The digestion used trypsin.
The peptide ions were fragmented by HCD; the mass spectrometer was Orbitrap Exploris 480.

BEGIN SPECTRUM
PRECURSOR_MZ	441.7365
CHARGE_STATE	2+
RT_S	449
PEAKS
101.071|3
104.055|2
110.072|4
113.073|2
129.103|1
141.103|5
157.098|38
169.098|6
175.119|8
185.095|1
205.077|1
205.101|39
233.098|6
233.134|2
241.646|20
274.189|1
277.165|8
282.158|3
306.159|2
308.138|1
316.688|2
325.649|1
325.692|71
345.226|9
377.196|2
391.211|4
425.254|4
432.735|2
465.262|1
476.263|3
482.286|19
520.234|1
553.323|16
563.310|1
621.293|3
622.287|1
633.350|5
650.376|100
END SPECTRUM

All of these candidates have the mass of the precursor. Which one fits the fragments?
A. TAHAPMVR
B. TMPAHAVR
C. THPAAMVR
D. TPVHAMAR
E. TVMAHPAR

TMPAHAVR, labeled B.

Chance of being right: 99%
Fragment annotation: {"104.055": "imm M", "110.072": "imm H", "141.103": "internal-PA-CO", "169.098": "internal-PA", "175.119": "y1", "205.101": "a2", "233.098": "b2", "233.134": "y4-NH3++", "241.646": "y4++", "274.189": "y2", "277.165": "y5++", "306.159": "internal-PAH", "325.692": "y6++", "345.226": "y3", "377.196": "internal-PAHA", "391.211": "y7++", "432.735": "precursor-H2O++", "465.262": "y4-NH3", "476.263": "internal-PAHAV", "482.286": "y4", "520.234": "b5-H2O", "553.323": "y5", "633.350": "y6-NH3", "650.376": "y6"}